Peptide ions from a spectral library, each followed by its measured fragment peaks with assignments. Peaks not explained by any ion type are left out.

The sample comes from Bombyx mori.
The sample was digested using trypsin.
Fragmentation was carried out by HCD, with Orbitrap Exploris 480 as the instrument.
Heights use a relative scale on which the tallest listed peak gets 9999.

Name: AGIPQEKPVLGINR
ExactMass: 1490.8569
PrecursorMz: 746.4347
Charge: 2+
m_z: [158.09, 175.12, 198.12, 226.12, 240.13, 242.15, 258.11, 258.15, 272.13, 289.16, 355.16, 368.19, 386.20, 459.27, 483.26, 568.33, 568.83, 572.35, 577.34, 616.86, 617.36, 625.87, 671.42, 682.41, 682.91, 768.47, 896.57, 1025.61, 1136.65, 1153.67, 1233.70, 1250.72]
intensity: [211, 1439, 806, 3808, 1107, 519, 393, 403, 253, 241, 3144, 274, 280, 826, 1733, 562, 720, 574, 428, 208, 594, 9071, 309, 225, 264, 9999, 2527, 3037, 277, 1195, 285, 3913]
label: ["y1-NH3", "y1", "int PQ-CO", "int PQ", "int EK-H2O", "b3", "int QE", "int EK", "y2-NH3", "y2", "int PQE", "int QEK-H2O", "int QEK", "y4", "int PQEK", "y10-H2O(2+)", "y10-NH3(2+)", "y5", "y10(2+)", "y11-H2O(2+)", "y11-NH3(2+)", "y11(2+)", "y6", "y12(2+)", "y12(2+)+i", "y7", "y8", "y9", "y10-NH3", "y10", "y11-NH3", "y11"]
Assignment confidence: confident, 99%

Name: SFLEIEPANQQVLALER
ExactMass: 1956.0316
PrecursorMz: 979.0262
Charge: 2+
m_z: [169.10, 175.12, 207.11, 215.14, 225.12, 233.17, 235.11, 243.13, 261.16, 283.14, 304.16, 330.18, 348.19, 356.22, 372.18, 390.20, 411.20, 417.25, 449.24, 459.22, 477.24, 485.26, 488.28, 539.26, 572.31, 590.32, 601.37, 611.34, 619.85, 638.33, 700.44, 719.37, 828.50, 956.56, 1070.60, 1141.63, 1221.66, 1238.69, 1349.72, 1367.73, 1480.82, 1609.86]
intensity: [134, 821, 1445, 551, 187, 153, 2505, 2245, 216, 154, 439, 407, 1876, 394, 182, 300, 159, 441, 541, 762, 2519, 196, 810, 157, 296, 406, 728, 207, 887, 198, 397, 135, 496, 477, 625, 481, 424, 9999, 380, 3520, 1343, 560]
label: ["int PA", "y1", "a2", "int LE-CO", "int LE-H2O", "int FL-CO", "b2", "int LE", "int FL", "int PAN", "y2", "b3-H2O", "b3", "int LEI", "int EIE", "int FLE", "int PANQ", "y3", "a4", "b4-H2O", "b4", "int LEIE", "y4", "int PANQQ", "b5-H2O", "b5", "y5", "y11-NH3(2+)", "y11(2+)", "int PANQQV", "y6", "b6", "y7", "y8", "y9", "y10", "y11-NH3", "y11", "y12-H2O", "y12", "y13", "y14"]
Assignment confidence: confident, 99%

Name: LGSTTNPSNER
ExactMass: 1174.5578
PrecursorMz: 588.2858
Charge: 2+
m_z: [143.12, 145.06, 161.09, 167.08, 171.08, 171.11, 175.12, 185.09, 189.09, 198.09, 216.10, 240.13, 258.14, 281.13, 299.14, 301.65, 304.16, 341.18, 418.20, 505.24, 556.27, 584.28, 585.26, 602.29, 699.31, 716.33, 799.38, 817.38, 918.43, 1005.46, 1044.47, 1062.48]
intensity: [623, 251, 322, 175, 620, 2033, 1048, 276, 297, 163, 396, 496, 770, 249, 241, 482, 521, 458, 357, 797, 205, 301, 619, 9999, 374, 3608, 197, 3322, 1311, 955, 167, 2242]
label: ["a2", "int GS", "int ST-CO", "int PS-H2O", "int ST-H2O", "b2", "y1", "int PS", "int ST", "int TN-H2O", "int TN", "b3-H2O", "b3", "int NPS-H2O", "int NPS", "y5(2+)", "y2", "b4-H2O", "y3", "y4", "b6-H2O", "y5-H2O", "y5-NH3", "y5", "y6-NH3", "y6", "y7-H2O", "y7", "y8", "y9", "y10-H2O", "y10"]
Assignment confidence: confident, 99%

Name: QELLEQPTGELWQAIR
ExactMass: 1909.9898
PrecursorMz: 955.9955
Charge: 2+
m_z: [159.09, 175.12, 199.18, 215.14, 227.17, 230.11, 240.10, 241.08, 243.13, 258.11, 288.20, 353.18, 354.17, 356.22, 359.24, 371.19, 466.27, 467.25, 484.28, 487.30, 595.31, 596.30, 613.33, 640.84, 673.38, 723.37, 741.38, 786.47, 946.99, 972.53, 1073.58, 1152.63, 1153.61, 1170.63, 1281.66, 1298.69, 1427.73, 1540.82, 1653.90]
intensity: [459, 1616, 489, 274, 543, 676, 1123, 375, 1052, 2895, 318, 927, 1492, 429, 435, 3027, 575, 729, 614, 457, 602, 318, 658, 323, 590, 619, 222, 807, 753, 749, 782, 288, 451, 9999, 1009, 2571, 2558, 1340, 536]
label: ["immonium W", "y1", "int LL-CO", "int EL-CO", "int LL", "a2", "b2-H2O", "b2-NH3", "int EL", "b2", "y2", "b3-H2O", "b3-NH3", "int ELL", "y3", "b3", "b4-H2O", "b4-NH3", "b4", "y4", "b5-H2O", "b5-NH3", "b5", "y11-H2O(2+)", "y5", "b6-H2O", "b6", "y6", "parent-H2O(2+)", "y8", "y9", "y10-H2O", "y10-NH3", "y10", "y11-NH3", "y11", "y12", "y13", "y14"]
Assignment confidence: probable, 90%

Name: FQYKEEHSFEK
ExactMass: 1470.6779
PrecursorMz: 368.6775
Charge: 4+
m_z: [258.15, 259.11, 276.13, 276.16, 324.16, 379.68, 405.21, 423.23, 510.26, 517.25, 647.32, 887.40, 905.40]
intensity: [9999, 2556, 2789, 4730, 5298, 2947, 3207, 4299, 9800, 4179, 3780, 2339, 3820]
label: ["y2-H2O", "b2-NH3", "b2", "y2", "y5(2+)", "y6-H2O(2+)", "y3-H2O", "y3", "y4", "y8(2+)", "y5", "y7-H2O", "y7"]
Assignment confidence: confident, 99%

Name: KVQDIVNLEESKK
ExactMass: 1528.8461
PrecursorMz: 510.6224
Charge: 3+
m_z: [362.24, 471.26, 473.27, 491.29, 584.34, 602.32, 620.33, 683.41, 733.41, 797.45, 830.43, 847.46]
intensity: [2725, 6074, 1676, 3328, 9999, 2074, 6290, 3042, 3454, 2093, 2863, 5607]
label: ["y3", "b4", "y4-H2O", "y4", "b5", "y5-H2O", "y5", "b6", "y6", "b7", "y7-NH3", "y7"]
Assignment confidence: confident, 98%